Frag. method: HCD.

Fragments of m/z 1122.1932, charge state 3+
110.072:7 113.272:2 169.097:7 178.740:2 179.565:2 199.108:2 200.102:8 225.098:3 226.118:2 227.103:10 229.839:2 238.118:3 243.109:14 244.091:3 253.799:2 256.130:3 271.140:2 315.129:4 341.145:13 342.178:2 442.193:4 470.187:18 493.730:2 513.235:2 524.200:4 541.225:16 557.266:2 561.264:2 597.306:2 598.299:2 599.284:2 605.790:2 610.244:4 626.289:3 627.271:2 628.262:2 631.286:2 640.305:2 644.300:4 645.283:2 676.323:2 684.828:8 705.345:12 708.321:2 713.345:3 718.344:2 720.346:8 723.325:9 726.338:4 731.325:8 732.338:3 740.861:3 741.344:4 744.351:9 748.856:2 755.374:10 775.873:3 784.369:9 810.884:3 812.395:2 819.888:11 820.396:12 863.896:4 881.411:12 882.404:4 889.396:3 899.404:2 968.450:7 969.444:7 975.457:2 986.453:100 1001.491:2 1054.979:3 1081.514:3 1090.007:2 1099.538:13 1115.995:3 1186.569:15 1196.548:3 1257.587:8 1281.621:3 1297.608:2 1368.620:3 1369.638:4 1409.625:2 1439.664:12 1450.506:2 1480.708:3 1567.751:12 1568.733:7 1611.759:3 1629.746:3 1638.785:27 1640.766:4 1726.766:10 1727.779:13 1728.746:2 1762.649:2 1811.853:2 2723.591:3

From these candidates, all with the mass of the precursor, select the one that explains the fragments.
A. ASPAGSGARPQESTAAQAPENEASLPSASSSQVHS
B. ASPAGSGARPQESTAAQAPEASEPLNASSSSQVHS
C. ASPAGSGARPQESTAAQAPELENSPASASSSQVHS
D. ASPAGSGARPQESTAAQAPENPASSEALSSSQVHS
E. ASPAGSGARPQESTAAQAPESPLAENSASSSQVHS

A, namely ASPAGSGARPQESTAAQAPENEASLPSASSSQVHS. Match counts for b and y ions: 28 for A, 23 for B, 22 for C, 21 for D and 23 for E.

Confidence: high
Assigned peaks: 110.072 is imm. H | 169.097 is internal-PA | 199.108 is internal-PE-CO | 200.102 is internal-AQ | 225.098 is y2-H2O | 226.118 is internal-PQ | 227.103 is internal-PE | 238.118 is b3-H2O | 243.109 is y2 | 244.091 is internal-EN | 256.130 is b3 | 271.140 is internal-AAQ | 315.129 is internal-NEA | 341.145 is internal-PEN | 342.178 is y3 | 442.193 is internal-PQES | 470.187 is internal-PENE | 493.730 is y10++ | 541.225 is internal-PENEA | 557.266 is y5 | 599.284 is b8 | 626.289 is y6-H2O | 627.271 is y6-NH3 | 640.305 is b14-H2O++ | 644.300 is y6 | 676.323 is b15-NH3++ | 684.828 is b15++ | 720.346 is b16++ | 731.325 is y7 | 755.374 is b9 | 775.873 is b17-NH3++ | 784.369 is b17++ | 810.884 is b18-H2O++ | 819.888 is b18++ | 820.396 is b18++ isotope | 863.896 is y17++ | 889.396 is y9 | 899.404 is y18++ | 968.450 is y10-H2O | 969.444 is y10-NH3 | 986.453 is y10 | 1081.514 is y11-H2O | 1090.007 is b23++ | 1099.538 is y11 | 1186.569 is y12 | 1196.548 is b13 | 1257.587 is y13 | 1297.608 is b14 | 1368.620 is y14-H2O | 1369.638 is y14-NH3 | 1439.664 is b16 | 1567.751 is b17 | 1629.746 is y16 | 1638.785 is b18 | 1726.766 is y17 | 1727.779 is y17 isotope